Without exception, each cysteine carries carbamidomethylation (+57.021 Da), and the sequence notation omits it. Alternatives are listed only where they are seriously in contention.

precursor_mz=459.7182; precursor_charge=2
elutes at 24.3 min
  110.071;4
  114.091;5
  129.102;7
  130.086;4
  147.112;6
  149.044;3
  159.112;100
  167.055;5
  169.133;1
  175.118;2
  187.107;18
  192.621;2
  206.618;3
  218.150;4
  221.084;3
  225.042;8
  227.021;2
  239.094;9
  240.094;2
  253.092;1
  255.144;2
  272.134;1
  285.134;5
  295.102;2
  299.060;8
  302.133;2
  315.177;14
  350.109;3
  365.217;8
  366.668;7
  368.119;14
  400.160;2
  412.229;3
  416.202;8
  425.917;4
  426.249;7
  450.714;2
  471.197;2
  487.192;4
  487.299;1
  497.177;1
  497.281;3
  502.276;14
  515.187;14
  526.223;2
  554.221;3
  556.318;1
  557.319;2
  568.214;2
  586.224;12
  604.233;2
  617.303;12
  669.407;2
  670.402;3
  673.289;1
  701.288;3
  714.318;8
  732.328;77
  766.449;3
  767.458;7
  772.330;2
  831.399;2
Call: SVDDHFAK
Confidence in the match: high, 99%
Close rivals: n/a
Mods: none
Calculated mass: 917.4243 Da
Share of listed intensity explained: 72%
Bonds covered: 7 of 7
Species: Homo sapiens
Measured neutral mass: 917.422 Da
Order not fixed by the main ion series: none
Assignments: 110.071: imm(H), 129.102: y1-H2O, 130.086: y1-NH3, 147.112: y1, 159.112: a2, 187.107: b2, 218.150: y2, 253.092: int. DH, 285.134: int. HF, 302.133: b3, 365.217: y3, 366.668: y6++, 368.119: int. DDH, 400.160: int. DHF, 416.202: y7++, 450.714: p-H2O++, 471.197: int. DHFA, 502.276: y4, 515.187: int. DDHF, 526.223: a5, 554.221: b5, 617.303: y5, 673.289: a6, 701.288: b6, 714.318: y6-H2O, 732.328: y6, 772.330: b7, 831.399: y7

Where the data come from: Organism(s): Homo sapiens. Fragmentation method: HCD.